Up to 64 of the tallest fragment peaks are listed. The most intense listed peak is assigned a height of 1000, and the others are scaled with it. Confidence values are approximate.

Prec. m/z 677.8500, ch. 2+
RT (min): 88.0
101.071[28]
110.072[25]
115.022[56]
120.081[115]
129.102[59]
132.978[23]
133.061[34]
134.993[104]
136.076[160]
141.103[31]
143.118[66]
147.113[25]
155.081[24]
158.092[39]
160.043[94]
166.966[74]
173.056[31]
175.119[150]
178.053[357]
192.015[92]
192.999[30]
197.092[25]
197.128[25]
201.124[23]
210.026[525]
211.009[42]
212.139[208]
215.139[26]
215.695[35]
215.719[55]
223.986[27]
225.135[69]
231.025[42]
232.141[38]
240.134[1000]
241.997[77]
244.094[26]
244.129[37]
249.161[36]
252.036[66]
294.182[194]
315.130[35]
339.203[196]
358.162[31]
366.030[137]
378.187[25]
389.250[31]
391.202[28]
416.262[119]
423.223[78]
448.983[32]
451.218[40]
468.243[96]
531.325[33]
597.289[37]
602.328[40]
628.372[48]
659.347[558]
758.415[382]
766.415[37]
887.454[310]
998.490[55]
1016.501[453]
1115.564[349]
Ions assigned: nothing assigned
Putative peptide: none found
Measured neutral mass: 1353.685 Da

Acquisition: Cleavage enzyme: trypsin. What were the spectra measured on? Q Exactive HF.